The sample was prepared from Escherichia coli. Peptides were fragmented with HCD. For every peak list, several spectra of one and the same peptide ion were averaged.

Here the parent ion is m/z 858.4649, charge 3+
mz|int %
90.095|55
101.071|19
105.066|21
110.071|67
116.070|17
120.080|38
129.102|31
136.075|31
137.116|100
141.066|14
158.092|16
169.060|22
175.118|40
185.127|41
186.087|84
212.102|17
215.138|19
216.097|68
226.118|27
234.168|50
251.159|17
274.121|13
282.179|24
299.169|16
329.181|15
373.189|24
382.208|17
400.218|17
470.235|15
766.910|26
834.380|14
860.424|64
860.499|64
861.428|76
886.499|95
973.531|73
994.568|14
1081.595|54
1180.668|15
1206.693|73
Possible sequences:
1) ANITVNKNSVPNDPK(+8)SPFVTSGIR(+10) (0.90)
Elemental formula: C99[13C]12H183N27[15N]6O36
Protein: Serine hydroxymethyltransferase (glyA, P0A825)
Protein positions: 340-363
Taxon: Escherichia coli
Stretches of unproven order: A1-N2, V5-V10, P11-D13, P14-K15, P17-I23
Fragment matches: 120.080 = immonium F, 158.092 = a2+, 169.060 = b2-NH3+, 185.127 = y1+, 186.087 = b2+, 299.169 = b3+, 329.181 = int NIT, 382.208 = b4-H2O+, 400.218 = b4+, 766.910 = y14++, 886.499 = y8+, 973.531 = y9+, 1206.693 = y11+